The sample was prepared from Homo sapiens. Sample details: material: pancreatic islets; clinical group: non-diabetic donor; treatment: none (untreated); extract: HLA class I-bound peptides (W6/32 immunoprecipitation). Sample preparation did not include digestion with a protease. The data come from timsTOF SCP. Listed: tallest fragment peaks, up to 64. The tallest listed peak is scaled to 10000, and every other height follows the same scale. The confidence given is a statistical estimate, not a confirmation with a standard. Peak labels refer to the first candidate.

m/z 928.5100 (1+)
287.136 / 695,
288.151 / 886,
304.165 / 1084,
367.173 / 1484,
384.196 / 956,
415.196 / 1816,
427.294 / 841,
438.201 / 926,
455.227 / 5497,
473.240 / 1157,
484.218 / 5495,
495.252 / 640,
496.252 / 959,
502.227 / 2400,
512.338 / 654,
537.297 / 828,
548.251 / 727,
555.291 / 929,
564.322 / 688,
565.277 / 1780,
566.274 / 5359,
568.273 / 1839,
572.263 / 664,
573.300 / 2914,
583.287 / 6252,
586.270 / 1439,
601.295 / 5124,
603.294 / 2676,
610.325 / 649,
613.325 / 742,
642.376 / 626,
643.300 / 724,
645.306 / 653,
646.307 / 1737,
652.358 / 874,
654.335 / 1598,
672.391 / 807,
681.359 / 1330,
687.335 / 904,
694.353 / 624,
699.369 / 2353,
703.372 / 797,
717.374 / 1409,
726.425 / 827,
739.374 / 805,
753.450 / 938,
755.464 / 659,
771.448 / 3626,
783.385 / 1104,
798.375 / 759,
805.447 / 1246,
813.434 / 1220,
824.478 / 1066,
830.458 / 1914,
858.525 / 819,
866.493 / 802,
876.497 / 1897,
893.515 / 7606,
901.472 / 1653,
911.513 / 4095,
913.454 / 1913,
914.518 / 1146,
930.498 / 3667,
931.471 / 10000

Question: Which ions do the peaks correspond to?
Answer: 287.14 b3, 415.20 b4, 427.29 y4, 484.22 b5-H2O, 502.23 b5, 573.30 a6, 583.29 b6-H2O, 601.30 b6, 642.38 y6

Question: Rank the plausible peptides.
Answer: SQAQSVPVI - confident